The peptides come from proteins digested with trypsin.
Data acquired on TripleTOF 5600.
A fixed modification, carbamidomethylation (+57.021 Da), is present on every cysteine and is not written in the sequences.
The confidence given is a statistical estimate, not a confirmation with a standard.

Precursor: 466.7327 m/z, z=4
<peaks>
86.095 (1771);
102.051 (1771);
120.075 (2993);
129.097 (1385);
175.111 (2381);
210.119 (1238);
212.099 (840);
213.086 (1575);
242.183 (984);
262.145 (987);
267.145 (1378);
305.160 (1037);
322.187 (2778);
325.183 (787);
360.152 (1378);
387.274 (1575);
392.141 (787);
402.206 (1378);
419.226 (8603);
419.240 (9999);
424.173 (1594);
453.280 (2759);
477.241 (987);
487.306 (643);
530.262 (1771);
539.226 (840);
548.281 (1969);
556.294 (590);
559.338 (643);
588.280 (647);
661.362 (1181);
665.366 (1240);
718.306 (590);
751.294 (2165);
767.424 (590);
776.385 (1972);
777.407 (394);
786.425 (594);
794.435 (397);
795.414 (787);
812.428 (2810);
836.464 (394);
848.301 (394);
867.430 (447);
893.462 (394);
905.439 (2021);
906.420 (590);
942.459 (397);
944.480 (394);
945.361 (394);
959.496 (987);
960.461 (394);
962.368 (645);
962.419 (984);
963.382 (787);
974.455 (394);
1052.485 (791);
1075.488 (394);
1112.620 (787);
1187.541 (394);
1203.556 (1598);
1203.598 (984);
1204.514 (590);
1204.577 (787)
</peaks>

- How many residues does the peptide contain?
  A total of 15 residues.

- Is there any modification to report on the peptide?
  No.

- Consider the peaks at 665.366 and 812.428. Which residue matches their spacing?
  Spacing 147.062 -> phenylalanine (F), residue mass 147.068.

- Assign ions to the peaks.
  322.187 [y2]; 419.240 [y3]; 548.281 [y4]; 661.362 [y5]; 776.385 [y6]; 905.439 [y7]; 1052.485 [y8]; 242.183 [b2]; 453.280 [b4]; 665.366 [b6]; 812.428 [b7]; 959.496 [b8]; 1203.556 [b10]; 305.160 [y2-NH3]; 530.262 [y4-H2O]; 794.435 [b7-H2O]; 795.414 [b7-NH3]; 942.459 [b8-NH3]; 213.086 [int(PD)]; 360.152 [int(PDF)]; 392.141 [int(FED)]; 751.294 [int(PDFFED)]; 86.095 [Imm-L/I]

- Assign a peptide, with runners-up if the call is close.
  KIPNPDFFEDLEPFR, probability 0.99

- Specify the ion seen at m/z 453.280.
  The peak at m/z 453.280 is b4: the first 4 residues (KIPN), charge 1+.

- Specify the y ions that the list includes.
  y2, y3, y4, y5, y6, y7 and y8.

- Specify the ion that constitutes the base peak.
  The peak at m/z 419.240 is assigned to y3, which represents the last 3 residues (PFR), charge 1+.